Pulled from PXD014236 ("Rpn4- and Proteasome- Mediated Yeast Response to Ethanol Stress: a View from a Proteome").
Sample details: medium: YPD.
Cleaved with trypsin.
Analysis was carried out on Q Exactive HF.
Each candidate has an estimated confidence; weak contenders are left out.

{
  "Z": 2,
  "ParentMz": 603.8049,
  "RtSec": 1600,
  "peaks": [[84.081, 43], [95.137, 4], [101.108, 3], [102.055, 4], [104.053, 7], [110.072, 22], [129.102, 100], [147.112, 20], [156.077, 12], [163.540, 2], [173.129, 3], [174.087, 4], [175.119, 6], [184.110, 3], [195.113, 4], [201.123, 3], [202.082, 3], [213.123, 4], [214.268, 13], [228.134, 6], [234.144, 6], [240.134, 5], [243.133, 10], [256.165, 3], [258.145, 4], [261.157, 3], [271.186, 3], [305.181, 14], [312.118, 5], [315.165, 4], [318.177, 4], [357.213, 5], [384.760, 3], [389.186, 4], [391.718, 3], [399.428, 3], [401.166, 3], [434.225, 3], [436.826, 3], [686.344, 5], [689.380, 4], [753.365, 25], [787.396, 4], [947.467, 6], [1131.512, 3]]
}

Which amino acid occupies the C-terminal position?
K = lysine.

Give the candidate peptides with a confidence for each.
MKEEAALEASK
Match confidence: confident

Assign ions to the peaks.
147.112 y1, 234.144 y2, 305.181 y3, 434.225 y4, 689.380 y7, 947.467 y9, 389.186 b3, 129.102 y1-H2O, 84.081 immonium K-NH3, 101.108 immonium K, 102.055 immonium E, 104.053 immonium M